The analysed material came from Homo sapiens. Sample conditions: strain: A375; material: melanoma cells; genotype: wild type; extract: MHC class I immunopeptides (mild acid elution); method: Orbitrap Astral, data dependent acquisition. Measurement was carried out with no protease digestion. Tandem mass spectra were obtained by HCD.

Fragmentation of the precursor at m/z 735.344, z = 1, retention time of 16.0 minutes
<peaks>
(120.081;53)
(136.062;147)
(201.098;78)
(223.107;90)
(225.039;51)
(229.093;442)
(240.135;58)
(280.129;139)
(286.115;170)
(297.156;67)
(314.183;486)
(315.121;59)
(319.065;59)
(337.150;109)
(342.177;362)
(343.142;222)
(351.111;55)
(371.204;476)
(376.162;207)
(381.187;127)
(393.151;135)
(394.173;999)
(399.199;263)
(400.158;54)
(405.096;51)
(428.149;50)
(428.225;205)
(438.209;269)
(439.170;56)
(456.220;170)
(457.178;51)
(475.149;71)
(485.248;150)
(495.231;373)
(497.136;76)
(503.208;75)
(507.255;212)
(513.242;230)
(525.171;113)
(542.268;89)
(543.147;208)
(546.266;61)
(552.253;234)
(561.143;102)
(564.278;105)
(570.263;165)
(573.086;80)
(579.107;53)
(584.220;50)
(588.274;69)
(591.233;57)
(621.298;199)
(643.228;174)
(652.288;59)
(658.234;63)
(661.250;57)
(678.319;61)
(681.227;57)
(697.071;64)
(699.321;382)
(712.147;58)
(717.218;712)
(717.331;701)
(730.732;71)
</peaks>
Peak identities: imm F at 120.08, a4 at 201.10, y2 at 223.11, b4 at 229.09, y3 at 280.13, a5 at 314.18, y4 at 337.15, b5 at 342.18, a6 at 371.20, b6-H2O at 381.19, y5 at 394.17, b6 at 399.20, a7 at 428.23, b7-H2O at 438.21, b7 at 456.22, a8 at 485.25, b8-H2O at 495.23, y6 at 507.26, b8 at 513.24, a9 at 542.27, b9-H2O at 552.25, y7 at 564.28, b9 at 570.26, y8 at 621.30, y9 at 678.32, precursor-H2O at 717.33
Top hit: GGGGIGGGGF (prob. 0.99)
Monoisotopic mass: 734.3348 Da
Share of listed intensity explained: 62%
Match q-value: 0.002
Protein: Keratin, type II cytoskeletal 1 (KRT1, P04264)
Protein positions: 110-119
Species: Homo sapiens
Residues whose order the peaks leave open: none